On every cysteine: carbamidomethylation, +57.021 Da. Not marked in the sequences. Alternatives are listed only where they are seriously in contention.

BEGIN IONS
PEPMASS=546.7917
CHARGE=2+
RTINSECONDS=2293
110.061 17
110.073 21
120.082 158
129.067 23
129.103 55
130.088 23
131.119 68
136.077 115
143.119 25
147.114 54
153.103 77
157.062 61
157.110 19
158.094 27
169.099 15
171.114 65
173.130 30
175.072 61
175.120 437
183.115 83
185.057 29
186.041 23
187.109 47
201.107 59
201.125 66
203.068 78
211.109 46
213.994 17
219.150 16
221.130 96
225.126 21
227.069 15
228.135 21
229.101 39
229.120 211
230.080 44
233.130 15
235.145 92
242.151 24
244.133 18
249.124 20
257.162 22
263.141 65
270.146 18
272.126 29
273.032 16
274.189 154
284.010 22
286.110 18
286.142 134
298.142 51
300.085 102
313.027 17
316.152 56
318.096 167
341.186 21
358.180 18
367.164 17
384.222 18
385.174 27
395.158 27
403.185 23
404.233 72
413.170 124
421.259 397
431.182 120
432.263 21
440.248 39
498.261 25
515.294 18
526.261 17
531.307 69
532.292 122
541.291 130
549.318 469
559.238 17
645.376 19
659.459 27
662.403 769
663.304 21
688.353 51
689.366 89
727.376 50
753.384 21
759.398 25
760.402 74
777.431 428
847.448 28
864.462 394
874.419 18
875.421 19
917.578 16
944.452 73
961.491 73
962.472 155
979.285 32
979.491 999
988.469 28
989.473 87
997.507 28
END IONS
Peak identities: 120.08 (imm(F)) | 157.11 (y(1)-H2O) | 158.09 (y(1)-NH3) | 175.07 (internal N[Deamidated]S-CO) | 175.12 (y(1)) | 185.06 (internal N[Deamidated]S-H2O) | 201.13 (a(2)) | 203.07 (internal N[Deamidated]S) | 211.11 (b(2)-H2O) | 229.12 (b(2)) | 242.15 (internal LQ) | 257.16 (y(2)-NH3) | 274.19 (y(2)) | 298.14 (b(3)-H2O) | 300.09 (internal N[Deamidated]SD-H2O) | 316.15 (b(3)) | 318.10 (internal N[Deamidated]SD) | 403.19 (a(4)) | 404.23 (y(3)-NH3) | 413.17 (b(4)-H2O) | 421.26 (y(3)) | 431.18 (b(4)) | 531.31 (y(4)-H2O) | 532.29 (y(4)-NH3) | 549.32 (y(4)) | 645.38 (y(5)-NH3) | 662.40 (y(5)) | 760.40 (y(6)-NH3) | 777.43 (y(6)) | 864.46 (y(7)) | 962.47 (y(8)-NH3) | 979.49 (y(8))
First choice: LN[Deamidated]SDLQFVR [99%]
Modified residues: deamidation on N2; Monoisotopic mass: 1091.5611 Da; Mass error: +7.1 ppm; Explained intensity: 69%; Bond coverage: 8 of 8; Residues the ladder does not order: none

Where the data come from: Sampled organism(s): Homo sapiens. The enzyme used for digestion was trypsin. Frag. method: HCD.